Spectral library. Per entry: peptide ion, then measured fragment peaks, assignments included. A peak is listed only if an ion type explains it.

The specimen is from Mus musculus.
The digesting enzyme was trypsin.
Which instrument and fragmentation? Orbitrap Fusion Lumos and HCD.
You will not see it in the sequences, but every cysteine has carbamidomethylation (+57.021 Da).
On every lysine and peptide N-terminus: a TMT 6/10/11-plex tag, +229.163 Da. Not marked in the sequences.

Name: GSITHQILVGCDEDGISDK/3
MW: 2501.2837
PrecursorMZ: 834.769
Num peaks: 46
133.043 2 Imm-C(cam)
201.123 2 int. SI
214.155 2 int. QI-CO
230.170 15 cleaved tag
242.150 2 int. QI
266.124 3 int. HQ
333.087 2 int. GCD
354.206 6 b5-H2O 2+
355.234 1 int. QIL
363.211 17 b5 2+
374.224 3 b2
376.276 28 y1
418.235 3 b6-H2O 2+
427.240 100 b6 2+
459.313 3 a3
475.269 2 b7-NH3 2+
483.782 35 b7 2+
487.308 9 b3
491.303 7 y2
531.811 1 b8-NH3 2+
540.325 10 b8 2+
560.361 2 a4
570.345 7 b4-H2O
578.335 24 y3
588.356 30 b4
691.418 4 y4
697.420 6 a5
707.404 2 b5-H2O
725.415 27 b5
748.440 25 y5
825.478 2 a6
853.473 12 b6
863.467 9 y6
938.562 2 a7
966.557 7 b7
974.498 3 y7-H2O
992.510 9 y7
1079.641 5 b8
1107.539 7 y8
1178.709 2 b9
1267.567 5 y9
1306.577 3 y10-H2O
1324.589 26 y10
1423.658 13 y11
1536.743 5 y12
1649.822 2 y13
ID confidence: 0.99

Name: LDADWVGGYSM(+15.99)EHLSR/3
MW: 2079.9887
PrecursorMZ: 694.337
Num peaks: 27
136.076 17 Imm-Y
159.092 29 Imm-W
175.119 8 y1
230.170 17 cleaved tag
262.151 6 y2
343.254 4 b1
375.235 6 y3
458.281 12 b2
495.267 3 y4-NH3
512.294 11 y4
529.318 9 b3
641.337 7 y5
644.345 100 b4
724.372 6 y6-CH4SO
802.430 13 a5
811.405 15 y7-CH4SO
830.424 36 b5
875.402 4 y7
929.493 5 b6
974.469 4 y8-CH4SO
986.514 3 b7
1031.490 7 y9-CH4SO
1043.535 6 b8
1088.511 44 y10-CH4SO
1095.487 3 y9
1152.509 8 y10
1187.579 6 y11-CH4SO
ID confidence: 0.99

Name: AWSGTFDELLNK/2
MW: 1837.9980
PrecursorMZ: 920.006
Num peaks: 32
120.081 9 Imm-F
230.170 100 cleaved tag
273.212 21 a1
301.207 42 b1
376.276 48 y1
459.292 10 a2
473.292 5 y2-NH3
487.287 19 b2
490.319 24 y2
574.319 14 b3
603.403 17 y3
631.340 10 b4
704.391 6 a5
716.486 12 y4
732.386 11 b5
827.519 4 y5-H2O
845.529 19 y5
851.463 5 a6
879.456 7 b6
911.003 6 prec-H2O 2+
960.557 8 y6
994.483 40 b7
1095.529 8 a8
1107.622 8 y7
1123.529 39 b8
1208.614 4 a9
1236.614 22 b9
1265.694 11 y9
1349.698 12 b10
1352.726 11 y10
1463.746 4 b11
1538.807 6 y11
ID confidence: 0.99